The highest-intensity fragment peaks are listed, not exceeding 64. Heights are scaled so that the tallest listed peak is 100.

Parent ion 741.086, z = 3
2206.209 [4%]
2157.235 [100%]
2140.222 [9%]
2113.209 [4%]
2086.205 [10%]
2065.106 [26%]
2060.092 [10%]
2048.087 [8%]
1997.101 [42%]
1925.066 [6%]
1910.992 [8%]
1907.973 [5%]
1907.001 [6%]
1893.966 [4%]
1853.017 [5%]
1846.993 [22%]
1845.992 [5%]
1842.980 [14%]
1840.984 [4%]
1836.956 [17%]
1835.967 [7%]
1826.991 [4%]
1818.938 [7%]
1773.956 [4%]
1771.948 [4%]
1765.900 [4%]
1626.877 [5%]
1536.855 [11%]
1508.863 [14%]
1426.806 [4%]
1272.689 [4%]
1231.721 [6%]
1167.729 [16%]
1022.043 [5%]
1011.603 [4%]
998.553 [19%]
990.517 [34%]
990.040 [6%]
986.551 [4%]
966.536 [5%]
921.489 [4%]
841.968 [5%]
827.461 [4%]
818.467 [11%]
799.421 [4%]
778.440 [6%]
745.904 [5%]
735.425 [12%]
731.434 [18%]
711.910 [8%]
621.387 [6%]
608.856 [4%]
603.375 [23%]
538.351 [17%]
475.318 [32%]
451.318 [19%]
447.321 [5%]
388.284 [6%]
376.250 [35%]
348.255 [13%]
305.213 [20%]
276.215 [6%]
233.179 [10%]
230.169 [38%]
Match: (tmtpro)-AVQQSGDK(tmtpro)NM(ox)SK(tmtpro)
Confidence in the match: 99%
Modifications: a TMTpro tag on the N-terminus, a TMTpro tag on K8, oxidation on M10 and a TMTpro tag on K12
Monoisotopic mass: 2220.2354 Da
Backbone bonds with an ion: 10 of 11
Protein match: UPF0729 protein C18orf32 homolog (Q91WE4)
Location: 36-47
Order not fixed by the main ion series: G6-D7
Explained peaks: 376.250 b1 | 990.517 b7 | 475.318 b2 | 603.375 b3 | 305.213 cleaved tag | 451.318 y1 | 731.434 b4 | 538.351 y2 | 1167.729 y5-CH4SO | 1508.863 a9 | 348.255 a1 | 735.425 y4-CH4SO | 818.467 b5 | 1536.855 b9 | 711.910 b8++ | 1231.721 y5 | 621.387 y3-CH4SO | 745.904 y8++ | 1845.992 y11 | 447.321 a2 | 1426.806 y8-CH4SO | 799.421 y4

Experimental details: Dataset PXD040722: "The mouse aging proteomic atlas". The sample comes from Mus musculus. Recorded for this sample: strain: C57BL/6J; genotype: wild type; mixed in run: ages 6, 15, 24 and 30 months. For digestion, trypsin was used. Spectra were acquired on Orbitrap Fusion Lumos.